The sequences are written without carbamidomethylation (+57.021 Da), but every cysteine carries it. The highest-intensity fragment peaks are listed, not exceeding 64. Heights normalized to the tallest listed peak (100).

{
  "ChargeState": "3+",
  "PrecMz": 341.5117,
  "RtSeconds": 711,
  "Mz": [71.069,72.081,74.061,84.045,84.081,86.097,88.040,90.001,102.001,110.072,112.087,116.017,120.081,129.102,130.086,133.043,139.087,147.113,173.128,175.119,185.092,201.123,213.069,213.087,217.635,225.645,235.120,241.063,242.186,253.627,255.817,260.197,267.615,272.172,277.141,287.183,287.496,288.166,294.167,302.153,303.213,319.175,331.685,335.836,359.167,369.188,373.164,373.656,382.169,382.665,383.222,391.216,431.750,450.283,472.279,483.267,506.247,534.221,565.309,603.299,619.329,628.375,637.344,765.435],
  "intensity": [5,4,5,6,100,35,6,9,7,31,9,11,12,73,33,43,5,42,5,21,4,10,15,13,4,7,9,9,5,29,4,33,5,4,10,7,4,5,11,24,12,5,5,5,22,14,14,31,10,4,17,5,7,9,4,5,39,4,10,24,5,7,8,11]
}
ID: CPHRPDLK [99%]
Formula: C43H71N15O12S
Mass error: +0.5 ppm
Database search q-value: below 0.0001
Observed mass: 1021.513 Da
What each peak is: 74.061 y1++ | 84.081 imm K-NH3 | 86.097 imm L/I | 88.040 imm D | 110.072 imm H | 112.087 imm R-NH3 | 129.102 y1-H2O | 130.086 y1-NH3 | 133.043 a1 | 147.113 y1 | 242.186 y2-H2O | 255.817 y6+++ | 260.197 y2 | 267.615 b4-NH3++ | 288.166 y7+++ | 335.836 parent-NH3+++ | 369.188 internal RPD | 373.164 b6-H2O++ | 373.656 b6-NH3++ | 382.169 b6++ | 383.222 y6++ | 431.750 y7++ | 472.279 y4 | 506.247 internal HRPD | 534.221 b4-NH3 | 603.299 internal PHRPD | 628.375 y5 | 765.435 y6

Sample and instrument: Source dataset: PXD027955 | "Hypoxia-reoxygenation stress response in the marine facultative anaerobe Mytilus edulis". The sample under study is from Mytilus edulis. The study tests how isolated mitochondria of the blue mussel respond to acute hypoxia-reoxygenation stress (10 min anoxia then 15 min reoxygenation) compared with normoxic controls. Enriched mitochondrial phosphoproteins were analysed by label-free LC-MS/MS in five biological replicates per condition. Experimental condition: material: digestive gland mitochondria; extract: phosphoprotein enrichment; treatment: hypoxia-reoxygenation (10 min anoxia, 15 min reoxygenation). The proteins underwent trypsin digestion. For these measurements the instrument was Q Exactive.